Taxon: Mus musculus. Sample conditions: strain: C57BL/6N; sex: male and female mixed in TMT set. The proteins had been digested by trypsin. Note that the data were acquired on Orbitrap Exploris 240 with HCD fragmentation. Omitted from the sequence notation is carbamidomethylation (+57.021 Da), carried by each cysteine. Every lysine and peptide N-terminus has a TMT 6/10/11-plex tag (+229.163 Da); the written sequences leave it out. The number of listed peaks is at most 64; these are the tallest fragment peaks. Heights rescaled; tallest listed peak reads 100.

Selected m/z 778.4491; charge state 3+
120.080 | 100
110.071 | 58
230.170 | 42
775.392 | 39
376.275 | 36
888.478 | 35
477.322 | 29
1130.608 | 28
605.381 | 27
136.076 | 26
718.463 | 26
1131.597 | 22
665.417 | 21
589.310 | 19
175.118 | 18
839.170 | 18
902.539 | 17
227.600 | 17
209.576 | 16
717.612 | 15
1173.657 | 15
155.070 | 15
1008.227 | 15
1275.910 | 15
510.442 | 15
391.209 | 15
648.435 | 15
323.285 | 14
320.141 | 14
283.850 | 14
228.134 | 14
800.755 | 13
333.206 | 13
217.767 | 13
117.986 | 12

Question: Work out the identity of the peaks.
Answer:
m/z 230.170: whole tag
m/z 775.392: b5
m/z 376.275: y1
m/z 888.478: b6
m/z 477.322: y2
m/z 1130.608: b8
m/z 605.381: y3
m/z 718.463: y4
m/z 589.310: b4

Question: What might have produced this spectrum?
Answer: SGTNWLIEIVCLIQTK
P(correct): 0.99

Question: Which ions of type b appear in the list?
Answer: b4, b5, b6 and b8.

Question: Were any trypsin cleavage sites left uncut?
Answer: The peptide contains none.

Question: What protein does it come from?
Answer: Sulfotransferase 2A1 (Sult2a1, P52843), residues 45 to 60 (not unique: other genes encoding it, 2).

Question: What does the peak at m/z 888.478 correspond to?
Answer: You are looking at b6 at m/z 888.478, which corresponds to the first 6 residues (SGTNWL), charge 1+.